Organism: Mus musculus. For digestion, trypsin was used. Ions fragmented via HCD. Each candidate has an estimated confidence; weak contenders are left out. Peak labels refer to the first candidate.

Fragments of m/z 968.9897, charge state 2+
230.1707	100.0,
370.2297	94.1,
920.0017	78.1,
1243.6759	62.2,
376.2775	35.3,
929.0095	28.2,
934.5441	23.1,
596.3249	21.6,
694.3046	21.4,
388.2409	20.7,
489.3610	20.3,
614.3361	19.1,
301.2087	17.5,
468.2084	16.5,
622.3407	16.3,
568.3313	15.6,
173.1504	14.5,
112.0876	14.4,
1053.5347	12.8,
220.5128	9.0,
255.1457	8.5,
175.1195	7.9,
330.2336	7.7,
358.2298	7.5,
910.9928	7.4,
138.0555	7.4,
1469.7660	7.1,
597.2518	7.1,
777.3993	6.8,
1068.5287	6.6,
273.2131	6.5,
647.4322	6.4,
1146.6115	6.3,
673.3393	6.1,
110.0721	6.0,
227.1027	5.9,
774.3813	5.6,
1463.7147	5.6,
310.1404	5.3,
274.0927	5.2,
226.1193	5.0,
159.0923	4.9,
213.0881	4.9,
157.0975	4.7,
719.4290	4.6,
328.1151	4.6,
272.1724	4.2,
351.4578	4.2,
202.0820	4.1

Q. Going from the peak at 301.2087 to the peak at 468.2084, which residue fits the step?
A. A difference of 166.9997 is observed; it matches serine (S) with phosphorylation, residue mass 166.9984.

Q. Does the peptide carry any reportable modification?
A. Yes; a TMT 6/10/11-plex tag on the N-terminus, phosphorylation on S2 and a TMT 6/10/11-plex tag on K14.

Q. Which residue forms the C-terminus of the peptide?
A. Lysine (K).

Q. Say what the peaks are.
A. y_1 at 376.2775 | y_2 at 489.3610 | y_4 at 647.4322 | y_7 at 934.5441 | y_10 at 1243.6759 | y_10 2+ at 622.3407 | y_12 at 1469.7660 | b_1 at 301.2087 | b_2 at 468.2084 | b_4 at 694.3046 | b_2-H3PO4 at 370.2297 | b_4-H3PO4 at 596.3249 | b_13-H3PO4 at 1463.7147 | a_1 at 273.2131 | precursor-H3PO4 2+ at 920.0017 | PD internal at 213.0881 | PE internal at 227.1027 | PPD internal at 310.1404 | PPDSAE internal at 597.2518 | intact tag at 230.1707

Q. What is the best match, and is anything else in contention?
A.
1. [+229.1629]-AS[+79.9663]PEPPDSAESALK[+229.1629]	confident

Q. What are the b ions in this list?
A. b1, b2 and b4.

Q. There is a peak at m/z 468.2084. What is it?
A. mz=468.2084; ion=b_2; description=the first 2 residues (AS), charge 1+

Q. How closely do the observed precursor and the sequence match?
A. The m/z calculates to 968.9871, so the error is +2.7 ppm.

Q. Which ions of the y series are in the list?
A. y1, y2, y4, y7, y10 and y12.